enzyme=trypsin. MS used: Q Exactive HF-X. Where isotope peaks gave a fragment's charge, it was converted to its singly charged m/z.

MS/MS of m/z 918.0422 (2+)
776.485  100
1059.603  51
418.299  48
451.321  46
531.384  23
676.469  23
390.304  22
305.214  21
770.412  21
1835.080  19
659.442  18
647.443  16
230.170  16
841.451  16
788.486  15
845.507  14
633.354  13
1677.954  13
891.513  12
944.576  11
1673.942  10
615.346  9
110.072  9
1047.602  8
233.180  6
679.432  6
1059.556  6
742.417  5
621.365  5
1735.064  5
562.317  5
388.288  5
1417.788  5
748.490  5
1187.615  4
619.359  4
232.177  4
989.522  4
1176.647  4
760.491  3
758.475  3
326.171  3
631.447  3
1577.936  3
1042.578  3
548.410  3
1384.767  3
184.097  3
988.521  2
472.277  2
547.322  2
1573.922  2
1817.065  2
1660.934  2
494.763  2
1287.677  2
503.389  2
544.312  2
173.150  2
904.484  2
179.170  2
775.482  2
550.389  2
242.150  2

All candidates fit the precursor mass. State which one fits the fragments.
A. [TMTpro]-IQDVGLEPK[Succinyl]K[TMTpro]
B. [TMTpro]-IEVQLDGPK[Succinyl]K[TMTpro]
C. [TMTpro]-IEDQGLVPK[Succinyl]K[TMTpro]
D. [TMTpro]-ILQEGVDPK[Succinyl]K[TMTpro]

Option D, [TMTpro]-ILQEGVDPK[Succinyl]K[TMTpro]. b and y ions matched in the spectrum: 7 for A, 7 for B, 7 for C and 15 for D.

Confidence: 90%
What each peak is: 242.150 internal LQ; 305.214 cleaved tag; 326.171 internal PK[Succinyl]; 390.304 a1+; 418.299 b1+; 451.321 y1+; 503.389 a2+; 531.384 b2+; 631.447 a3+; 659.442 b3+; 679.432 y2+; 758.475 y3-H2O+; 760.491 a4+; 776.485 y3+; 788.486 b4+; 845.507 b5+; 891.513 y4+; 944.576 b6+; 1042.578 b7-NH3+; 1047.602 y6+; 1059.603 b7+; 1176.647 y7+; 1287.677 y8-NH3+; 1384.767 b9+; 1417.788 y9+; 1835.080 prec+